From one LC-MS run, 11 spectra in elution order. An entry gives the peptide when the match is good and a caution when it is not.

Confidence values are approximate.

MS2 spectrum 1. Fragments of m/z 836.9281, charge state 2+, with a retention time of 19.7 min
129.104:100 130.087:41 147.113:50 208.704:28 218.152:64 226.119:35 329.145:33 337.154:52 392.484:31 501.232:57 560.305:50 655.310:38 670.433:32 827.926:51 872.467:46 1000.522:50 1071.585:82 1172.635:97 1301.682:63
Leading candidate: QN(deam)KETAQDSPELLAK [0.55] / Q(deam)NKETAQDSPELLAK [0.35]
Peak identities under the best match:
y1-H2O	129.104
y1-NH3	130.087
y1	147.113
y2	218.152
b4	501.232
b6-H2O	655.310
prec-H2O++	827.926
y8	872.467
y9	1000.522
y10	1071.585
y11	1172.635
y12	1301.682

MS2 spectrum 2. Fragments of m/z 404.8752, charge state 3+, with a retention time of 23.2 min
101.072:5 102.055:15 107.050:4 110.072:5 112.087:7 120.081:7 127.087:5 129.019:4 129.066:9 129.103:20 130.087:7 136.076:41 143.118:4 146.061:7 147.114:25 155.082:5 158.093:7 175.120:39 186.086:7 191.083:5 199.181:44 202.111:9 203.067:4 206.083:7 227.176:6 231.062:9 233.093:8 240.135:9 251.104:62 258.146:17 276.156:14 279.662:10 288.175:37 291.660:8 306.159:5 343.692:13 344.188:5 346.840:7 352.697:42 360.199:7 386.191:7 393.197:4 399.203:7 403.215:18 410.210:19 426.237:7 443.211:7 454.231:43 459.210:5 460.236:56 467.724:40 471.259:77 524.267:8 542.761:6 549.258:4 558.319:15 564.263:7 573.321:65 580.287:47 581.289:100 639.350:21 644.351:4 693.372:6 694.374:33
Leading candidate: not identified

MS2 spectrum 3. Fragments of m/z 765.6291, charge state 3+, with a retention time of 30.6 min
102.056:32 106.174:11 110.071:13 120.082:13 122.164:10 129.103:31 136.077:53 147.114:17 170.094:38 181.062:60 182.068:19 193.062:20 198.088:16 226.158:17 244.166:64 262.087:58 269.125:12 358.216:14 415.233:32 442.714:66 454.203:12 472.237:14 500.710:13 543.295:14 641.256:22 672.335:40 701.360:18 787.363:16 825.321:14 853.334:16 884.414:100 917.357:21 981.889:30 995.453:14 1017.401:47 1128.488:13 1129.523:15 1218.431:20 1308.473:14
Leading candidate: NM(ox)AEEFEYDDEPDEQGNPK + a sodium ion in place of a proton (+21.982 Da) (site open) [0.90]
Peak identities:
imm. E	102.056
imm. F	120.082
y1-H2O	129.103
imm. Y	136.077
y1	147.114
b2-CH4SO	198.088
y2-H2O	226.158
y2	244.166
b2	262.087
b3-CH4SO	269.125
y3	358.216
y4	415.233
y8++	442.714
y5	543.295
internal PDEQGN	641.256
y6	672.335
y7	787.363
y8	884.414
y15++	917.357
y16++	981.889
y9-H2O	995.453
y17++	1017.401
y10	1128.488
b10-CH4SO	1218.431

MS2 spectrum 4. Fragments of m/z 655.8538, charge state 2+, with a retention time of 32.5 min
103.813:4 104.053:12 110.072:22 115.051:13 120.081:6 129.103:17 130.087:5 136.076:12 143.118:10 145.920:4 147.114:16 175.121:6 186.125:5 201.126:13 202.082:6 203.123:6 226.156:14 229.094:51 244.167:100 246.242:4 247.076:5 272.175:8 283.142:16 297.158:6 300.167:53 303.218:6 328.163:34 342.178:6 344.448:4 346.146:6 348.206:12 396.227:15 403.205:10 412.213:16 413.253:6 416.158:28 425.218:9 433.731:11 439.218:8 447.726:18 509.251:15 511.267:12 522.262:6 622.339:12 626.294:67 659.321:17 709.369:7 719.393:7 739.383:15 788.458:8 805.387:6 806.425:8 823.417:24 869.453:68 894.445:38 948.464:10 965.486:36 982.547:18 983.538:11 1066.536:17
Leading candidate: GGNVLPIHYDPK picked at isotope +1 [0.99]
Formula: C60H92N16O17
Peak identities:
imm. H	110.072
b2	115.051
y1-H2O	129.103
y1-NH3	130.087
imm. Y	136.076
y1	147.114
y2-H2O	226.156
b3	229.094
y2	244.167
a4	300.167
b4	328.163
internal PIH	348.206
internal HYD	416.158
internal PIHY	511.267
y4	522.262
internal PIHYD	626.294
y5	659.321
y7	869.453
y8	982.547
b10	1066.536

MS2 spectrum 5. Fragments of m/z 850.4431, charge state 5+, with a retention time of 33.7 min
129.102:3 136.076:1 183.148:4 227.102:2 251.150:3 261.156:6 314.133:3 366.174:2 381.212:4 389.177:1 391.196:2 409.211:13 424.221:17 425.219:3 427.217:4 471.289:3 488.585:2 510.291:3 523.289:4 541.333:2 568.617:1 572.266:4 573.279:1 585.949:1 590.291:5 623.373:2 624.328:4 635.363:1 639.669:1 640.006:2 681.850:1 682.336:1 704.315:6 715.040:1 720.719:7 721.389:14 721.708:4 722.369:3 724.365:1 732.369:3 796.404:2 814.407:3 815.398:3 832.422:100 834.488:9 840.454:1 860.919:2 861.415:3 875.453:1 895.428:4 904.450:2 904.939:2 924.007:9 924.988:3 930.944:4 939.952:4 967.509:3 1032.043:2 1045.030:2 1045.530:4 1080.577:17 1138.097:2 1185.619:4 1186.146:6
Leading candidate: LHDIRPPASNFNTQESAPIPESPANSPTRPQMAPKPNLK [0.90]
Formula: C185H295N55O58S; Termini: one end was not made by the enzyme
Peak identities:
y1-H2O	129.102
b2	251.150
internal PES	314.133
b3	366.174
internal IPES	427.217
y4	471.289
b13+++	488.585
b5	635.363
b12++	681.850
y20+++	720.719
b13++	732.369
b14++	796.404
b15++	860.919
b15++ isotope	861.415
b25+++	895.428
b16++	904.450
y17++	924.007
b17-H2O++	930.944
b17++	939.952
y18++	967.509
y19++	1032.043
b19++	1045.030
b19++ isotope	1045.530
y20++	1080.577
y22++	1185.619

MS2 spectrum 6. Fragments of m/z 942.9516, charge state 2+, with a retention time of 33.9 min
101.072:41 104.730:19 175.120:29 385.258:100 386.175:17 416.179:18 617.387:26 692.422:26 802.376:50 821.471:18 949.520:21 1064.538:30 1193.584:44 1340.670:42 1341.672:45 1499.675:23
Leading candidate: SAQEQFEDQEGHIPLR picked at isotope +1 [0.99]
Formula: C80H122N24O29
Peak identities:
imm. Q	101.072
y1	175.120
y3	385.258
b4	416.179
y6	692.422
y7	821.471
y8	949.520
y9	1064.538
y10	1193.584
y11	1340.670
y11 isotope	1341.672

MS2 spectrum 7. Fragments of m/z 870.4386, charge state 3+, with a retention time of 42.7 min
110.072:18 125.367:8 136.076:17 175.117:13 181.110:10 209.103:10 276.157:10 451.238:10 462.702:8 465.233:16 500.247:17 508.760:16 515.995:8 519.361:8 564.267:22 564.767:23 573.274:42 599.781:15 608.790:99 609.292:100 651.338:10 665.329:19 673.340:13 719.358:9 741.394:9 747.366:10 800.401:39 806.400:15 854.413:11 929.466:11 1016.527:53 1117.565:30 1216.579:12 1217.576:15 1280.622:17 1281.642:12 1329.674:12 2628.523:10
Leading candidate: HAVLHDQQSEAIYTPLSTLNN(deam)EK [0.60] / HAVLHDQQSEAIYTPLSTLN(deam)NEK [0.35]
Too few site-determining ions to place the modification firmly.
Peak identities under the best match:
imm. H	110.072
imm. Y	136.076
a2	181.110
b2	209.103
y2	276.157
y8-H2O++	451.238
b8++	465.233
y9-NH3++	500.247
y9++	508.760
b10-H2O++	564.267
b10-NH3++	564.767
b10++	573.274
b11-H2O++	599.781
b11++	608.790
b11++ isotope	609.292
b12++	665.329
b6	673.340
y6	719.358
y7	806.400
b8	929.466
y9	1016.527
y10	1117.565
b11	1216.579
b11 isotope	1217.576
y11	1280.622
b12	1329.674

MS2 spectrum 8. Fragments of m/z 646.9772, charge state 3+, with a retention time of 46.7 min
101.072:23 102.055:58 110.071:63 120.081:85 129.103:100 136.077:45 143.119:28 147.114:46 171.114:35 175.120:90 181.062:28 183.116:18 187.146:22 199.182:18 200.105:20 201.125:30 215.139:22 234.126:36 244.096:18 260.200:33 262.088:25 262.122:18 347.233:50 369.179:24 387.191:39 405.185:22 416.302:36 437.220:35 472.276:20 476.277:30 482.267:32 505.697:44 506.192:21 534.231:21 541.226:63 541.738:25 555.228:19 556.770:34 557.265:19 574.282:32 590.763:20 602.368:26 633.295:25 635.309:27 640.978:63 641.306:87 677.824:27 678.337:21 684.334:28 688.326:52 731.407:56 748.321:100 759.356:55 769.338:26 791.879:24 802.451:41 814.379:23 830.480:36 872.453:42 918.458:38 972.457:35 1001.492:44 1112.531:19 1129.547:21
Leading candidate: ENLEVSGENVVEADLKR, carrying a calcium ion in place of two protons (+37.947 Da) at an undetermined site [0.90]
Peak identities:
a1	102.055
y1	175.120
b2	244.096
y3	416.302
y5	602.368
prec-H2O+++	640.978
prec-NH3+++	641.306
y12++	677.824
y6	731.407
y14++	791.879
y7	830.480

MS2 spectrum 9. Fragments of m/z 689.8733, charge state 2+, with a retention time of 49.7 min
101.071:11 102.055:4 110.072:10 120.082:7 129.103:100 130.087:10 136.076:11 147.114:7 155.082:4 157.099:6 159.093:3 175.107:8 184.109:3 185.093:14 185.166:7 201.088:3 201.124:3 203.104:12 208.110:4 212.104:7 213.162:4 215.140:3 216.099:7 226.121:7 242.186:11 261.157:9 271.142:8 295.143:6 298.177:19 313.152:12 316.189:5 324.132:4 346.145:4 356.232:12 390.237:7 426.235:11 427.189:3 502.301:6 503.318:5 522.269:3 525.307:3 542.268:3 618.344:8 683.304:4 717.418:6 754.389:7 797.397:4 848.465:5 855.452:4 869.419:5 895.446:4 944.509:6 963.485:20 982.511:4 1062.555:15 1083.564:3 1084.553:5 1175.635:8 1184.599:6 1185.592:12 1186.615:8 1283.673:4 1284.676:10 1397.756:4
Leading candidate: TTLVDMVDLKDK picked at isotope +1 [0.99]
Formula: C59H104N14O21S
Peak identities:
y1-H2O	129.103
y1-NH3	130.087
y1	147.114
a2	175.107
b2-H2O	185.093
b2	203.104
b3-H2O	298.177
b3	316.189
internal VDM	346.145
y3	390.237
y4	503.318
y5	618.344
y6	717.418
y7	848.465
y8	963.485
y9	1062.555
y10	1175.635

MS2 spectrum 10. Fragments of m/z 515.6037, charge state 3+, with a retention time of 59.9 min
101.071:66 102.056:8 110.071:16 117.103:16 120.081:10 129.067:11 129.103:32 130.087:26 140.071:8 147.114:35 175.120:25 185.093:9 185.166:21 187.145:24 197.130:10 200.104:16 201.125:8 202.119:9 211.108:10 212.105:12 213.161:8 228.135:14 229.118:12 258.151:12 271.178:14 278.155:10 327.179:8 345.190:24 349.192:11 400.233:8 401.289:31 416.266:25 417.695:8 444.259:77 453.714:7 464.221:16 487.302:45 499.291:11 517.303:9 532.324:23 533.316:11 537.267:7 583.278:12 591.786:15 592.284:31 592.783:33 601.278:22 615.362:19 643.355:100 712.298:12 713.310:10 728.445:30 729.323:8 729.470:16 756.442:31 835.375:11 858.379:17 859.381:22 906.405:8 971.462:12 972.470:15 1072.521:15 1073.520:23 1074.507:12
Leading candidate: unassigned

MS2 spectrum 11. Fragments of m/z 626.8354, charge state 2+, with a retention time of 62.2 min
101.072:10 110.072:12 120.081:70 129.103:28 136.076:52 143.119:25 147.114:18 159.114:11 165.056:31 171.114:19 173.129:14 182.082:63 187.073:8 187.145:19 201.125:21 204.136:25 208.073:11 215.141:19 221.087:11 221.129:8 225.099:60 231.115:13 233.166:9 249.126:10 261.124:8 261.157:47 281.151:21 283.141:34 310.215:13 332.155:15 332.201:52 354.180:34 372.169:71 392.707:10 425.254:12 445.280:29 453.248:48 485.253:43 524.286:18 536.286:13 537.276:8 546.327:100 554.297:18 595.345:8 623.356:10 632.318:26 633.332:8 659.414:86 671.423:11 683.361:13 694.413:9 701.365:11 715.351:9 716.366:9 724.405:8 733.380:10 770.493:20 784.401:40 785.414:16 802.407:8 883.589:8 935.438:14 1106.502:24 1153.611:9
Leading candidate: VAPGQAVTFTVY [0.99]
Formula: C59H89N13O17; Termini: one end was not made by the enzyme
Peak identities:
imm. Q	101.072
imm. F	120.081
imm. Y	136.076
a2	143.119
b2	171.114
y1	182.082
y2	281.151
internal PGQ	283.141
internal APGQ	354.180
a5	425.254
b5	453.248
b6	524.286
internal PGQAVT	554.297
b7	623.356
b8	724.405

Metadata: The sample was sourced from Saccharomyces cerevisiae. Sample conditions: material: mitochondria; genotype: wild type; method: Orbitrap Exploris 480, DDA positive mode. The digest was prepared with trypsin. Spectra were acquired by HCD fragmentation.